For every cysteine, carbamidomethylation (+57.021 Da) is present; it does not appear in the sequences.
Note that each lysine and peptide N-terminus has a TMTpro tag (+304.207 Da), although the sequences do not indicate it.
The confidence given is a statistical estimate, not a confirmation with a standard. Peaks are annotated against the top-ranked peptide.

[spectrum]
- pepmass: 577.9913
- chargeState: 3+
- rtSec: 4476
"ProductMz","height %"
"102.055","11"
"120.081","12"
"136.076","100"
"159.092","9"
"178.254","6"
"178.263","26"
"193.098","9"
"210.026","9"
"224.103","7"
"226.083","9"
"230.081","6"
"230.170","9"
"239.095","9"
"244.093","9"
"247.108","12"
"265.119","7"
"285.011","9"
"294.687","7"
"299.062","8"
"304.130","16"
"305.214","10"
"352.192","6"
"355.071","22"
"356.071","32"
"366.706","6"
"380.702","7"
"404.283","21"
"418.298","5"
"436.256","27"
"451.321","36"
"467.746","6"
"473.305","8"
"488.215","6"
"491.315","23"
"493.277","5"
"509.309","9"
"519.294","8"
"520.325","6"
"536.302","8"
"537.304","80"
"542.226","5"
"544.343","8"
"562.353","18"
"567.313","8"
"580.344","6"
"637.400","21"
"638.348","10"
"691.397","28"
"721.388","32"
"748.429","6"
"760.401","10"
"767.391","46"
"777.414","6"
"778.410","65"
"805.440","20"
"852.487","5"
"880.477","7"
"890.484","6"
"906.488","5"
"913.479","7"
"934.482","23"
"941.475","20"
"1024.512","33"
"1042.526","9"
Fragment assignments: 451.32 y1 +K, 637.40 y2 +W, 852.49 y4 +SQ, 567.31 b2 +FD, 638.35 b3 +A, 767.39 b4 +E, 880.48 b5 +I, 748.43 y3-NH3, 102.06 immonium E, 120.08 immonium F, 159.09 immonium W, 305.21 whole tag
Ranking: {"FDAEISQWK": "near certain, 99%"}
Formula: C68[13C]14H124N14[15N]4O22
Precursor error: +1.8 ppm
Intensity explained: 18%
Backbone bonds with an ion: 6 of 8
Protein's organism: Mus musculus
Observed mass: 1730.952 Da
Stretches of unproven order: F1-D2, S6-Q7

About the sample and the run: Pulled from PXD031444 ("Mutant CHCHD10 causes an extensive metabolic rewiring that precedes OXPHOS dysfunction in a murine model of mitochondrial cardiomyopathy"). Organism of origin: Mus musculus. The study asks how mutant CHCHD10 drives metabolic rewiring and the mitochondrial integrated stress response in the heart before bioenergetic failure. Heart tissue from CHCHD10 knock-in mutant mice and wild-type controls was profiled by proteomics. Conditions of this sample: material: heart. The protease here was trypsin. Instrument used: Orbitrap Fusion Lumos. Fragmentation used: HCD.